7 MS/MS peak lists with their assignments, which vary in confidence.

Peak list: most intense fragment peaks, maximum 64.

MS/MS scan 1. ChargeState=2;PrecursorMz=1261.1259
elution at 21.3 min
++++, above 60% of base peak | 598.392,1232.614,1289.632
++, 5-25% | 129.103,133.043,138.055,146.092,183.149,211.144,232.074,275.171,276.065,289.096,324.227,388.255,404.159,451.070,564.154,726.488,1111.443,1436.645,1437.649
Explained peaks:
  129.103 y1-H2O
  1232.614 b13
  1289.632 b14
Best match: KESNLTSTLSGGGGGAAADSLGGKEEK
Confidence in the match: 0.60
Lower-ranked matches: something unlisted (0.40)

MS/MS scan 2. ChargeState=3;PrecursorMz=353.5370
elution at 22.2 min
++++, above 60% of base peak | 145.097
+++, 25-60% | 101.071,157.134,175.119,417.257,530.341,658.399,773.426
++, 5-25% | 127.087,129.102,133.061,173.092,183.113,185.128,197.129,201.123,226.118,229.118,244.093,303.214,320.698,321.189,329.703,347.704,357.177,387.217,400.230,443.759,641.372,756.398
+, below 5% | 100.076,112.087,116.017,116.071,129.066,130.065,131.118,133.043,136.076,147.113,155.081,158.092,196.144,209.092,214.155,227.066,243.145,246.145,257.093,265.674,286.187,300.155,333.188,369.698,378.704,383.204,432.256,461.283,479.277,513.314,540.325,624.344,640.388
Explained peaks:
  101.071 imm. Q
  112.087 imm. R-NH3
  145.097 a2
  155.081 b2-H2O
  157.134 internal-AL-CO
  158.092 y1-NH3
  173.092 b2
  175.119 y1
  185.128 internal-AL
  201.123 internal-LD-CO
  229.118 internal-LD
  243.145 internal-NK
  244.093 internal-DQ
  265.674 y4++
  286.187 y2-NH3
  300.155 internal-ALD
  303.214 y2
  321.189 y5-NH3++
  329.703 y5++
  357.177 internal-LDQ
  378.704 y6-NH3++
  387.217 y6++
  400.230 y3-NH3
  417.257 y3
  443.759 y7++
  479.277 y8++
  513.314 y4-NH3
  530.341 y4
  641.372 y5-NH3
  658.399 y5
  773.426 y6
Best match: TALDQINKR
Confidence in the match: 0.99
Calculated mass: 1057.5880 Da; Cleavages seen: 8 of 8; Taxon: Equus caballus

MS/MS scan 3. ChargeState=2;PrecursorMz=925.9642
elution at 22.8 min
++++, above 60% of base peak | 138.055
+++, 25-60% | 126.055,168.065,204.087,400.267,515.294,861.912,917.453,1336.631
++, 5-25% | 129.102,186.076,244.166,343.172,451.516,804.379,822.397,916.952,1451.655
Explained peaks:
  129.102 y1-H2O
  244.166 y2
  343.172 b3
  400.267 y3
  515.294 y4
  804.379 b13++
  916.952 parent-H2O++
  917.453 parent-NH3++
  1336.631 b11
  1451.655 b12
Best match: RGEC[Carbamidomethyl]IIYSNKDDRPK
Confidence in the match: 0.90
Calculated mass: 1849.9105 Da; Cleavages seen: 4 of 14; Taxon: Equus caballus

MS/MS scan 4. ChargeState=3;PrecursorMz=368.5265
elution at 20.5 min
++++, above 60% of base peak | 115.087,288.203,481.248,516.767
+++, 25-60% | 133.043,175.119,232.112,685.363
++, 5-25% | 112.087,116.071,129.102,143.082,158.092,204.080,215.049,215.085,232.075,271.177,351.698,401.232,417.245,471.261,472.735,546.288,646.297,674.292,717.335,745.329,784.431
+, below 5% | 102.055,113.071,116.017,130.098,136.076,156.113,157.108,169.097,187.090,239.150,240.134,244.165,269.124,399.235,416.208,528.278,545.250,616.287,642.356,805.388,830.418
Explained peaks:
  102.055 imm. E
  112.087 imm. R-NH3
  115.087 a2
  133.043 imm. C(cam)
  143.082 b2
  157.108 y1-H2O
  158.092 y1-NH3
  175.119 y1
  204.080 internal-AC[Carbamidomethyl]-CO
  232.075 internal-AC[Carbamidomethyl]
  271.177 y2-NH3
  288.203 y2
  351.698 y5++
  399.235 y3-H2O
  401.232 y6++
  416.208 internal-C[Carbamidomethyl]VR
  417.245 y3
  472.735 y7-NH3++
  481.248 y7++
  516.767 y8++
  528.278 y4-H2O
  545.250 internal-C[Carbamidomethyl]VRE
  546.288 y4
  685.363 y5-NH3
  784.431 y6-NH3
Best match: AAC[Carbamidomethyl]VREELR
Confidence in the match: 0.99
Calculated mass: 1102.5553 Da; Cleavages seen: 8 of 8

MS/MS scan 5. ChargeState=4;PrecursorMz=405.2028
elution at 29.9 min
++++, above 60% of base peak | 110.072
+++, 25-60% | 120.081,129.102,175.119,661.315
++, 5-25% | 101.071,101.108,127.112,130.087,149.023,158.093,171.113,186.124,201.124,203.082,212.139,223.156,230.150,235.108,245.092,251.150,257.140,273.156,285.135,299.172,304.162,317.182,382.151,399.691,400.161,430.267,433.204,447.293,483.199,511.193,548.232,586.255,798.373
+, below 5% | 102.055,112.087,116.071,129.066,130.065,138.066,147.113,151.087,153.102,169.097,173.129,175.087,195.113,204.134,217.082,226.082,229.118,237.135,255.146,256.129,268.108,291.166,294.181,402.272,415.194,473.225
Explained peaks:
  101.071 imm. Q
  101.108 a1
  102.055 imm. E
  110.072 imm. H
  112.087 imm. R-NH3
  120.081 imm. F
  158.093 y1-NH3
  173.129 internal-SL-CO
  175.119 y1
  201.124 internal-SL
  212.139 b2-H2O
  223.156 internal-HL-CO
  229.118 internal-LD
  230.150 b2
  251.150 internal-HL
  257.140 internal-FH-CO
  285.135 internal-FH
  299.172 b3-H2O
  304.162 y2
  317.182 b3
  399.691 y6++
  400.161 internal-DFH
  402.272 a4
  415.194 y3-H2O
  430.267 b4
  433.204 y3
  473.225 y7++
  548.232 y4
  586.255 y9-NH3++
  661.315 y5
  798.373 y6
Best match: KTSLQDFHLDEER
Confidence in the match: 0.99
Calculated mass: 1616.7794 Da; Cleavages seen: 10 of 12

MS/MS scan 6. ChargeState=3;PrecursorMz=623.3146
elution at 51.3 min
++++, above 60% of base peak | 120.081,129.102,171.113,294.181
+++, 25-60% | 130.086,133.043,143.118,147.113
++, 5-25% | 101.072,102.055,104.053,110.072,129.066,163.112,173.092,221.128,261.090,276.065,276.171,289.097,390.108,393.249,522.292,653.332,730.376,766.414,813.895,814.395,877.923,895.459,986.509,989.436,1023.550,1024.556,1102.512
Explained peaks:
  101.072 internal-GA-CO
  102.055 imm. E
  104.053 imm. M
  120.081 imm. F
  129.066 internal-GA
  129.102 y1-H2O
  130.086 y1-NH3
  133.043 imm. C(cam)
  143.118 a2
  147.113 y1
  171.113 b2
  261.090 internal-ME
  276.065 internal-C[Carbamidomethyl]D
  276.171 y2-H2O
  289.097 internal-GAC[Carbamidomethyl]
  294.181 y2
  390.108 internal-C[Carbamidomethyl]DN
  393.249 y3
  522.292 y4
  653.332 y5
  766.414 y6
  813.895 y13++
  814.395 y13++ isotope
  877.923 y15++
  895.459 y7
  1023.550 y8
  1024.556 y8 isotope
  1102.512 b10
Best match: LGAC[Carbamidomethyl]DNTLKELMEVFK
Confidence in the match: 0.99
Calculated mass: 1866.9220 Da; Cleavages seen: 11 of 15; Taxon: Equus caballus

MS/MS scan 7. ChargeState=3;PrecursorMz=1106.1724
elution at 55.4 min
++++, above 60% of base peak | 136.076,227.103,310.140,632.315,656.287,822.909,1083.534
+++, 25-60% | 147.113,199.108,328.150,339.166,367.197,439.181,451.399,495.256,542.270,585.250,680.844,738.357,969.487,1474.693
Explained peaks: -
Best match: none found

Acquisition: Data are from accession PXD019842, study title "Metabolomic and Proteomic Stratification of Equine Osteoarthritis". The material is from Equus caballus. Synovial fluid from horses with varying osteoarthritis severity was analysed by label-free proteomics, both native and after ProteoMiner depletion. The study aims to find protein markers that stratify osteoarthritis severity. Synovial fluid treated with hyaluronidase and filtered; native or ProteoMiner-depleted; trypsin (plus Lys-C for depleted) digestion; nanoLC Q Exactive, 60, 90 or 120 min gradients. Digestion: trypsin. Acquired on Q Exactive.